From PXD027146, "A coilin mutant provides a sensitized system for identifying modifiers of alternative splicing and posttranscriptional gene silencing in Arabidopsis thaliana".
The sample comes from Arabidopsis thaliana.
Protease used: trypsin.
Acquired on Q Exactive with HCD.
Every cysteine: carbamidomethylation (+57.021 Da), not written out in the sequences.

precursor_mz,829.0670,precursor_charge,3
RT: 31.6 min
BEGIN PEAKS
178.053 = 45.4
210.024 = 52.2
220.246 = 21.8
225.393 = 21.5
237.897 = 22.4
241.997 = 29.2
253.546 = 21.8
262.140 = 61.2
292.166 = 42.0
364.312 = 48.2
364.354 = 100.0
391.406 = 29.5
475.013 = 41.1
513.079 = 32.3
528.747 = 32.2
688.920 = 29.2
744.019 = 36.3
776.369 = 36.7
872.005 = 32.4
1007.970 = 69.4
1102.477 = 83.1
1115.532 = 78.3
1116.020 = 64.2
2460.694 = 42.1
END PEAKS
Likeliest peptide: AALSQANNGWNKKGSSSGGSWSYK
Match probability: 0.60
Next best: another sequence or form, probability 0.40
Measured neutral mass: 2484.179 Da
Explained peaks: 292.166 (y2-H2O), 1007.970 (y19(2+)), 1102.477 (y11), 1115.532 (y21(2+))